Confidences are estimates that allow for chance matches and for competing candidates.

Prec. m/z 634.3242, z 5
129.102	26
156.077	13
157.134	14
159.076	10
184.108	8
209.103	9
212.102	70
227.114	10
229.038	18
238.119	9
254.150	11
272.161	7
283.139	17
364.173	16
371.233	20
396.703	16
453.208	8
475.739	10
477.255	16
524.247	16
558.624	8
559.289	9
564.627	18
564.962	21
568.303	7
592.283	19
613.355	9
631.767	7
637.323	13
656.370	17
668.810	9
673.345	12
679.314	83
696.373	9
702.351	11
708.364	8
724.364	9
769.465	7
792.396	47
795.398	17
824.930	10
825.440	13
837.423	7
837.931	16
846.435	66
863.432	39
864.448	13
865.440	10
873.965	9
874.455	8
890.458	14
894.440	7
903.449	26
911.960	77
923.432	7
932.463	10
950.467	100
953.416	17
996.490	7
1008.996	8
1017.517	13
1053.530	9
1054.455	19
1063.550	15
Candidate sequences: {"[+43.0058]-KKVADALTNAVAHVDDMPNALSALSDLHAH": "low", "KK[+43.0058]VADALTNAVAHVDDMPNALSALSDLHAH": "very low"}
Localization is not certain.
Protein match: Hemoglobin subunit alpha (HBA1, P69905)
Position in protein: 61-90
Species: Homo sapiens
Observed mass: 3166.585 Da
Peak labels under the best match: 950.467 is y9, 679.314 is y6, 911.960 is b17(2+), 212.102 is int(PN), 846.435 is b16(2+), 792.396 is y7, 863.432 is y8, 903.449 is b17-NH3(2+), 564.962 is b16(3+) 13C, 592.283 is y5, 564.627 is b16(3+), 656.370 is b6, 283.139 is int(PNA), 837.931 is b16-NH3(2+), 364.173 is y3, 477.255 is y4, 396.703 is y7(2+), 1063.550 is y10, 156.077 is y1, 1017.517 is b19(2+), 673.345 is y13(2+), 702.351 is b20(3+), 254.150 is int(ALS-H2O), 159.076 is int(SA), 227.114 is y2, 932.463 is y9-H2O, 475.739 is y9(2+), 209.103 is y2-H2O, 613.355 is b12(2+), 184.108 is int(PN-CO), 1008.996 is b19-NH3(2+), 453.208 is int(SDLH), 272.161 is int(ALS), 837.423 is b16-H2O(2+), 769.465 is b7, 568.303 is b5-NH3

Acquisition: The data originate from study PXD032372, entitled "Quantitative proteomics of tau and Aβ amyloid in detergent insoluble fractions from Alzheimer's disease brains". The origin of the sample is Homo sapiens. The peptides come from proteins digested with Lys-N. Fragmentation: HCD; instrument: Orbitrap Eclipse.